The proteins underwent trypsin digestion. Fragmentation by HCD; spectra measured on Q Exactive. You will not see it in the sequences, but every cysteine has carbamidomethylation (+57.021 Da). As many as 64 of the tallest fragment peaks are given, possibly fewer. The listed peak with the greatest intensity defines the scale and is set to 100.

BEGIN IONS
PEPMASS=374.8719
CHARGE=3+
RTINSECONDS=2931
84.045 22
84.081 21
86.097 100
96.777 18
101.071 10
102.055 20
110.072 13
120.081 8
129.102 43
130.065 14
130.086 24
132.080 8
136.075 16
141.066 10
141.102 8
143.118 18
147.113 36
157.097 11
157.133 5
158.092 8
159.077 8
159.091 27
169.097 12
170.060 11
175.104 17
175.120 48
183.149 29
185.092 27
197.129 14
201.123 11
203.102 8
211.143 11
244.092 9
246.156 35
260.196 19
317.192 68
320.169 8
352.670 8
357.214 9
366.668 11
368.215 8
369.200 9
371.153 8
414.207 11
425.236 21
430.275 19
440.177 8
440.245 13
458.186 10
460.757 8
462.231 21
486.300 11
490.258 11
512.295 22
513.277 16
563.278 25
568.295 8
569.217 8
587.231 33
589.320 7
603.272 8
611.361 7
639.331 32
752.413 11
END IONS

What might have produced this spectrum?
TTAPIAQAHGR (confidence 99%)

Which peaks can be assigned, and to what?
175.120 y1 +R, 369.200 y3 +HG, 568.295 y5 +QA, 639.331 y6 +A, 320.169 y6^2, 752.413 y7 +I, 425.236 y8^2 +P, 460.757 y9^2 +A, 203.102 b2 +TT, 158.092 y1-17, 185.092 b2-18, 84.045 imm. Q-17, 86.097 imm. L/I, 101.071 imm. Q, 110.072 imm. H

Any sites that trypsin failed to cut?
Zero missed sites.